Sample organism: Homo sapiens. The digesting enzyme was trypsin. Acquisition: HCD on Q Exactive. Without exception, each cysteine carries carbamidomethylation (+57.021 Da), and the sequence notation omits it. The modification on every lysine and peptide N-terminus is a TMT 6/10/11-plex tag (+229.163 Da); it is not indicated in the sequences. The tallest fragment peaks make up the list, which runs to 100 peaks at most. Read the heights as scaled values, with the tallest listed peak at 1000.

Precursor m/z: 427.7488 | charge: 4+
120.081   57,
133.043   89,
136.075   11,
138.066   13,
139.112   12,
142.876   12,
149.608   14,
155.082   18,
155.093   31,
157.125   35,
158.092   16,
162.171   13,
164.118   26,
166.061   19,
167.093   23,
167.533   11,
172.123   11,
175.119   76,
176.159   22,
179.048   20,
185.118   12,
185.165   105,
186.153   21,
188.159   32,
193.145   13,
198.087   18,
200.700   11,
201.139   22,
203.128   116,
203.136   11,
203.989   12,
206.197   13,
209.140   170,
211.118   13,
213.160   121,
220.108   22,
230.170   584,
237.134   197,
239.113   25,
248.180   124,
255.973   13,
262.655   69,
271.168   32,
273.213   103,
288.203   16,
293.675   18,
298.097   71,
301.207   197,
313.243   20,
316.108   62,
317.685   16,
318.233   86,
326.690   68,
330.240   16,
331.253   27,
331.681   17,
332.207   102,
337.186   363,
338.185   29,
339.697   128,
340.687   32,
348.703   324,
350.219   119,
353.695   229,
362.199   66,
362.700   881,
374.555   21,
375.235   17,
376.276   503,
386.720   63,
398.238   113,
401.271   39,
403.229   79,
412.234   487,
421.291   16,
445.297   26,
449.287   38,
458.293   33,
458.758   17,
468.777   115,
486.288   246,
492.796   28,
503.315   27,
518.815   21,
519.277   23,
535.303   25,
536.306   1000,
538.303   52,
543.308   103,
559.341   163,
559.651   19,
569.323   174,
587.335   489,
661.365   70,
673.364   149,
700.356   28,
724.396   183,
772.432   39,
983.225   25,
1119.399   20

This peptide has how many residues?
Number of residues: 11.

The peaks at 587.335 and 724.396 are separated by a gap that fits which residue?
The gap is 137.061, which matches histidine (H), residue mass 137.059.

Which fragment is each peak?
Imm-C(cam) at 133.043, int(VL-CO) at 185.165, int(HV-CO) at 209.140, int(TH-CO) at 211.118, int(VL) at 213.160, whole tag at 230.170, int(HV) at 237.134, int(TH) at 239.113, a1 at 273.213, int(HC) at 298.097, b1 at 301.207, y3^2 at 337.186, int(THV) at 338.185, int(HVL) at 350.219, b5-H2O^2 at 353.695, b5^2 at 362.700, y7^3 at 374.555, y1 at 376.276, y4^2 at 386.720, a2 at 401.271, b6-H2O^2 at 403.229, b6^2 at 412.234, int(HVLV) at 449.287, a3 at 458.293, b7^2 at 468.777, b3 at 486.288, y6^2 at 492.796, y2-NH3 at 519.277, y2 at 536.306, a4 at 559.341, b4-H2O at 569.323, b4 at 587.335, y3 at 673.364, b5 at 724.396, y4 at 772.432

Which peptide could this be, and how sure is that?
AQGTHVLVHCK (0.99)

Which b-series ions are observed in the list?
b1, b3, b4, b5, b6 and b7.

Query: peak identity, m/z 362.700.
At m/z 362.700: b5^2, corresponding to the first 5 residues (AQGTH), charge 2+.

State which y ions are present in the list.
y1, y2, y3, y4, y6 and y7.

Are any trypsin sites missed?
Zero missed sites.